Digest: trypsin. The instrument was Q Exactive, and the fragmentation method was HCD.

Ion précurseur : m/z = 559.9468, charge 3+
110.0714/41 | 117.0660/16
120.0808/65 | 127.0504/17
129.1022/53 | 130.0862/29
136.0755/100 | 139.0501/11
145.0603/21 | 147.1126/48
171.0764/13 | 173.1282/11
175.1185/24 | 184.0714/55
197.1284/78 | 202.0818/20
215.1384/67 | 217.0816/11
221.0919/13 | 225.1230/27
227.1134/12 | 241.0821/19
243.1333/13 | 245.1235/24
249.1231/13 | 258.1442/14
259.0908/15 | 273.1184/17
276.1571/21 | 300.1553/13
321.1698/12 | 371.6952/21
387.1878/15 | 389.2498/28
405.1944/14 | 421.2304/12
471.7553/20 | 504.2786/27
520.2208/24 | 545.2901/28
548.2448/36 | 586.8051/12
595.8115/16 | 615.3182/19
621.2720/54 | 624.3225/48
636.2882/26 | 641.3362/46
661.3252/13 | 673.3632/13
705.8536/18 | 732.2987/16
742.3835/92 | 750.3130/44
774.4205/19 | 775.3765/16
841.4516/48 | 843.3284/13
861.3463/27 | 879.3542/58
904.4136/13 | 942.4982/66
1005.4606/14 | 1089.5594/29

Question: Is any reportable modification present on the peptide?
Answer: Modifications to report: none.

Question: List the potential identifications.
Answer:
- FREDLNETHELFK	very high, 99%

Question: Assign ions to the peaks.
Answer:
m/z 147.1126: y1
m/z 673.3632: y5
m/z 774.4205: y6
m/z 548.2448: b4
m/z 661.3252: b5
m/z 775.3765: b6
m/z 904.4136: b7
m/z 1005.4606: b8
m/z 636.2882: b10(2+)
m/z 129.1022: y1-18
m/z 130.0862: y1-17
m/z 110.0714: imm. H
m/z 120.0808: imm. F

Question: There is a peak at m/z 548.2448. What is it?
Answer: The peak at m/z 548.2448 comes from b4, that is, the first 4 residues (FRED), charge 1+.

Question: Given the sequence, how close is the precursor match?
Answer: From the calculated m/z, 559.9459, an error of +1.6 ppm follows.

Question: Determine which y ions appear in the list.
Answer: y1, y5 and y6.

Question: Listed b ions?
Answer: b4, b5, b6, b7, b8 and b10.